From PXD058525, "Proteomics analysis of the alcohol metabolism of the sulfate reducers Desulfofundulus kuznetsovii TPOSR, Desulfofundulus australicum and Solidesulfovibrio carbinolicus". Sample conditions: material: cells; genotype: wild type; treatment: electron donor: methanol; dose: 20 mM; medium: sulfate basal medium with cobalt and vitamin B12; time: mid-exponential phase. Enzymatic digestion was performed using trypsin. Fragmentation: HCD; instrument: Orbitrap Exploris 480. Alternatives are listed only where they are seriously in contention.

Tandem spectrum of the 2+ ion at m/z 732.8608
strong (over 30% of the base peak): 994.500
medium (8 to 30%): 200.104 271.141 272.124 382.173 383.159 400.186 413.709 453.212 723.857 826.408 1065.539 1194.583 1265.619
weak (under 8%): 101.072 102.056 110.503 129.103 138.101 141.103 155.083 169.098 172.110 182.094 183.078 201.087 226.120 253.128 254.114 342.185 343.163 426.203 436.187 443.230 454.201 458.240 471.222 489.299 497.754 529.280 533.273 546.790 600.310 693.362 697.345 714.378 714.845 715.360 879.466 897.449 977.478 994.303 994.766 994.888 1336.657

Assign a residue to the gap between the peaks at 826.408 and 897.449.
Measured gap 71.041 versus residue mass 71.037: a match to alanine (A).

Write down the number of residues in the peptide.
15 amino acid residues.

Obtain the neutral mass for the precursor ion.
Using (m/z − 1.00728) × 2, the mass is 1463.707 Da.

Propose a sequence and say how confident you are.
QAAEAPAPEAARPAD
Confidence: 0.99

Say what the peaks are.
458.240 y4 | 529.280 y5 | 600.310 y6 | 826.408 y8 | 413.709 y8++ | 897.449 y9 | 994.500 y10 | 497.754 y10++ | 1065.539 y11 | 533.273 y11++ | 1194.583 y12 | 1265.619 y13 | 1336.657 y14 | 200.104 b2 | 271.141 b3 | 400.186 b4 | 471.222 b5 | 977.478 y10-NH3 | 182.094 b2-H2O | 183.078 b2-NH3 | 253.128 b3-H2O | 254.114 b3-NH3 | 382.173 b4-H2O | 383.159 b4-NH3 | 453.212 b5-H2O | 101.072 a1 | 172.110 a2 | 443.230 a5 | 723.857 prec-H2O++ | 141.103 AP-CO internal | 169.098 AP internal | 201.087 AE internal | 272.124 AAE internal | 343.163 AAEA internal | 102.056 immonium E